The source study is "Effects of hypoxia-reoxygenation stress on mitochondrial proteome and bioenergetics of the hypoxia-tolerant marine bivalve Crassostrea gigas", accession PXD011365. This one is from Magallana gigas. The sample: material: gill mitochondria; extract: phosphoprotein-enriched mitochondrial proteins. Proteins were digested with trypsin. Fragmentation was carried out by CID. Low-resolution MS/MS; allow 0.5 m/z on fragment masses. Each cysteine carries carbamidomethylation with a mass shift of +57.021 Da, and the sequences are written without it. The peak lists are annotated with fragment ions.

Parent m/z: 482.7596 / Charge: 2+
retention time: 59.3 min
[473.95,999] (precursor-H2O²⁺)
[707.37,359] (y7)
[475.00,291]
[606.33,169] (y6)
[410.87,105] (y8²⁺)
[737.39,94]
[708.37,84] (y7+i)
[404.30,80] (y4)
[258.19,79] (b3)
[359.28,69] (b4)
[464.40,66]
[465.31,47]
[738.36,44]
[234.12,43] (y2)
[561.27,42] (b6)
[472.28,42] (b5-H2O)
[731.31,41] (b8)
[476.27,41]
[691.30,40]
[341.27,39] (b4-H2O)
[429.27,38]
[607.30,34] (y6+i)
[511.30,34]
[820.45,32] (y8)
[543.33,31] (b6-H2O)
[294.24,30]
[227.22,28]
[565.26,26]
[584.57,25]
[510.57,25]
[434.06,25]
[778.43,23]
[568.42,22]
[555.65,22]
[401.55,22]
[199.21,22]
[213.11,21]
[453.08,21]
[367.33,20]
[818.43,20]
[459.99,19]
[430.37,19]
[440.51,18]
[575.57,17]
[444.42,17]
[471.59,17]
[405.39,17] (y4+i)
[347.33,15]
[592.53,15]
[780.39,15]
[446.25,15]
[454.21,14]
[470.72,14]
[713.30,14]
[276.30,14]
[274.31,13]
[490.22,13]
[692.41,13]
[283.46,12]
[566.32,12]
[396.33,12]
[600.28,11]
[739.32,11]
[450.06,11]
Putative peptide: SGLTMAGLSK (high)
Theoretical neutral mass: 963.5059 Da | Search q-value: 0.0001 | Residues whose order the peaks leave open: S1-G2, M5-A6, G7-L8, S9-K10